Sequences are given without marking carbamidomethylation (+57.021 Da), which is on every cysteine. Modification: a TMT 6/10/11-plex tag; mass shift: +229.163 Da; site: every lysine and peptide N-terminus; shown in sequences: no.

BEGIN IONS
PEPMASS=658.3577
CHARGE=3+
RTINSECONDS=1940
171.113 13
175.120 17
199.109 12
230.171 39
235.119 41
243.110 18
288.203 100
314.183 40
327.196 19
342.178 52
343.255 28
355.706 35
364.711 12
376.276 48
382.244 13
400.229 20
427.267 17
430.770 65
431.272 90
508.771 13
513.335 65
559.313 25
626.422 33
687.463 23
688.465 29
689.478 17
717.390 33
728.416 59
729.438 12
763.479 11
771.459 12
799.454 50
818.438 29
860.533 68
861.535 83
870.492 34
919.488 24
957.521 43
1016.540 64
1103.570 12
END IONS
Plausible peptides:
  LPSGSGAASPTTGSAVDIR (near certain, 99%)
Modifications: only the fixed ones
Calculated monoisotopic mass: 1972.0428 Da
Mass error: +4.3 ppm
Intensity explained: 39%
Cleavages seen: 10 of 18
Source protein: AHNAK nucleoprotein (Ahnak, A0ABK0LFP9)
Residues: 244-262
Measured neutral mass: 1972.051 Da
Residues whose order the peaks leave open: P2-G6, G13-D17
Peak assignments: 288.20 [y2], 1016.54 [y10], 728.42 [b6], 799.45 [b7], 957.52 [b9], 230.17 [tag ion], 870.49 [b8], 717.39 [y7], 818.44 [y8], 343.26 [b1], 919.49 [y9], 175.12 [y1], 508.77 [y10²⁺], 1103.57 [y11], 771.46 [a7]

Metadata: Sampled organism(s): Rattus norvegicus. Recorded for this sample: material: adenohypophysis; multiplexed conditions: negative control and GnRH (gonadorelin) treated. The protein sample was treated with trypsin for digestion. Peptides were fragmented with HCD and the spectra were recorded on Q Exactive HF.